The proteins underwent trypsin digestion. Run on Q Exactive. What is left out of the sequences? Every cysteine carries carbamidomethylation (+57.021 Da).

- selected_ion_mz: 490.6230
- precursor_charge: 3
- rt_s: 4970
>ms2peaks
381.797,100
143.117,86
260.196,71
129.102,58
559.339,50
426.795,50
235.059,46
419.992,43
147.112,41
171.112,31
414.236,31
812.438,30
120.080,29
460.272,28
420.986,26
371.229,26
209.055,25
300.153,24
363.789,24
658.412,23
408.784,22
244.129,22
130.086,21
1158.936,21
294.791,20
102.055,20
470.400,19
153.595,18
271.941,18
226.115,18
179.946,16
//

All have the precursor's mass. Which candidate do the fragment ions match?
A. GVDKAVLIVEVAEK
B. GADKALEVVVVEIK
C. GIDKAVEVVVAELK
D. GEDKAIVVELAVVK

It is C, GIDKAVEVVVAELK. Number of matched b and y ions: 1 for A, 2 for B, 8 for C and 3 for D.

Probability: 99%
Ion assignments: y1+ (147.11), y2+ (260.20), y4+ (460.27), y5+ (559.34), y6+ (658.41), b2+ (171.11), b4+ (414.24), b8+ (812.44), y1-H2O+ (129.10), y1-NH3+ (130.09), y3-H2O+ (371.23), a2+ (143.12), internal DK (244.13), internal AVE (300.15), E immonium (102.06)